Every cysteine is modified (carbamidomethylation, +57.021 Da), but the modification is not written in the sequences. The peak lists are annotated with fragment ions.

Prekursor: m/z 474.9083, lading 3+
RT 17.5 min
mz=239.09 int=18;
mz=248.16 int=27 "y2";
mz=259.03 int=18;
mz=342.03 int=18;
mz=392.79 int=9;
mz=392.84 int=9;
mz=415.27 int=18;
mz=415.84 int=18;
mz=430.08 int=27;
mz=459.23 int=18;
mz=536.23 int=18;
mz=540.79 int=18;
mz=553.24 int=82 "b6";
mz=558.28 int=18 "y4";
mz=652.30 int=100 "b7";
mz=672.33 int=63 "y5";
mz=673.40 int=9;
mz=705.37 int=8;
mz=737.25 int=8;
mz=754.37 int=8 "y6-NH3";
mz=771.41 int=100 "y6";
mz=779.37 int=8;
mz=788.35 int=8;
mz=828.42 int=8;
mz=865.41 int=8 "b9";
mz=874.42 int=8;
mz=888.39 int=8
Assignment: GHESAAVVNYFTK
Assignment confidence: high, 90%
Alternatives: -
Modified residues: none | Precursor error: +6.4 ppm | Bonds covered: 5 of 12

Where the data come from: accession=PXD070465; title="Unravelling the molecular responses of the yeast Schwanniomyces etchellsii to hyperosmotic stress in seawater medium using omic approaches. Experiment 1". Sample details: organism: Schwanniomyces etchellsii; strain: CECT 11406; material: yeast cells. The protein sample was treated with trypsin for digestion. Data acquired on TripleTOF 6600+.